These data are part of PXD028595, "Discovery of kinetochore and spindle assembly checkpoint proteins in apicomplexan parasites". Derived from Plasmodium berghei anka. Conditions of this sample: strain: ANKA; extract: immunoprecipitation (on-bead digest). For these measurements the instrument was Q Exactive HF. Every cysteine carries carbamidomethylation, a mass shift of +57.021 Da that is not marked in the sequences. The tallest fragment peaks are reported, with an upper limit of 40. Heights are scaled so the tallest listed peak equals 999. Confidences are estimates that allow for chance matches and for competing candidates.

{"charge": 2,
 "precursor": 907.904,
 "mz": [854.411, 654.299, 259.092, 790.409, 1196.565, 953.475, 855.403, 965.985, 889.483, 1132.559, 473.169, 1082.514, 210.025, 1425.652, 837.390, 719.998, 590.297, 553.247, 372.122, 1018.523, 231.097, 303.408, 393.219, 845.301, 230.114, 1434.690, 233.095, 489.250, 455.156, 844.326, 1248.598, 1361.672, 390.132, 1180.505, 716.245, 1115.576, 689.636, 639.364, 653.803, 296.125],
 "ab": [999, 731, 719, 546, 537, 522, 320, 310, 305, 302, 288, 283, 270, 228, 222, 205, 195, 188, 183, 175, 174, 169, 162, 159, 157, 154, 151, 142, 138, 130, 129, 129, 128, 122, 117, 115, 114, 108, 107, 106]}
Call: EEMTQNEVSITCM[Oxidation]VK (99%)
Mods: oxidation on M13
Formula: C72H123N19O29S3
Monoisotopic mass: 1813.7896 Da
Explained intensity: 81%
Peak assignments:
int TQ 230.114
a2 231.097
int MT 233.095
b2 259.092
b3-H2O 372.122
b3 390.132
y3 393.219
b4-H2O 473.169
y4-CH4SO 489.250
y4 553.247
y5-CH4SO 590.297
y11-H2O++ 653.803
y5 654.299
b6-NH3 716.245
y7-CH4SO 790.409
y7-NH3 837.390
b7-H2O 844.326
b7-NH3 845.301
y7 854.411
y7 isotope 855.403
y8-CH4SO 889.483
y8 953.475
y9-CH4SO 1018.523
y9 1082.514
y10-CH4SO 1132.559
y10 1196.565
y12-CH4SO 1361.672
y12 1425.652